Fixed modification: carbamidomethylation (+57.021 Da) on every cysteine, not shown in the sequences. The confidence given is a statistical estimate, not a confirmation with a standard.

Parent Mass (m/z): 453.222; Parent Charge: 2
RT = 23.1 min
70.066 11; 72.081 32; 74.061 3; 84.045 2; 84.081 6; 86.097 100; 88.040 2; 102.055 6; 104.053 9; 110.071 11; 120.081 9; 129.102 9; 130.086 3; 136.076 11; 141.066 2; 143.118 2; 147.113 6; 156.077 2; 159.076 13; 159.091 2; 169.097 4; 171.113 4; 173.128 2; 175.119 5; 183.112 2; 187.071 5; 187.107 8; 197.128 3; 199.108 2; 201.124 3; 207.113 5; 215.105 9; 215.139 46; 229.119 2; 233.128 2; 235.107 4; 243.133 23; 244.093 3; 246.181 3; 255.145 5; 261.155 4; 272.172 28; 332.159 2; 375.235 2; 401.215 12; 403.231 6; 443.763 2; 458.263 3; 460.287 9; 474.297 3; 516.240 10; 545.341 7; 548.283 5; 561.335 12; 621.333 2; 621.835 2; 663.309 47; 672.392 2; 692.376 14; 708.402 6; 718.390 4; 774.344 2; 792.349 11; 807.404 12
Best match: LEFDEPR
Confidence: 99%
Mods: none
Chemical formula: C40H60N10O14
Intensity explained: 55%
Cleavages seen: 6 of 6
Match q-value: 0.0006
Residues whose order the peaks leave open: none
Matched peaks:
imm L/I: 86.097
y5: 663.309
a2: 215.139
y2: 272.172
b2: 243.133
y3: 401.215
imm P: 70.066
y6: 792.349
y4: 516.240
imm F: 120.081
imm E: 102.055
y1: 175.119
y2-NH3: 255.145
imm E-H2O: 84.045
imm D: 88.040
y5++: 332.159
y6-H2O: 774.344
Further peaks fit a co-eluting peptide: VDMTSVVR, 2+, precursor 453.74. Ions: y4 460.287, y5 561.335, y6 692.376, y7 807.404

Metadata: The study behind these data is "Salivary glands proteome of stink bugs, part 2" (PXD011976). The sample analysed here came from Nezara viridula. Salivary gland proteomes of two phytophagous stink bugs, the invasive brown marmorated stink bug and the native southern green stink bug, were characterised by LC-MS/MS to compare salivary protein functions relevant to plant-insect interactions. This part of the dataset holds the southern green stink bug sample. Sample conditions: material: salivary glands; sex and stage: mature female; extract: soluble protein extract, trypsin digest. The sample was digested using trypsin. Spectra from Q Exactive Plus.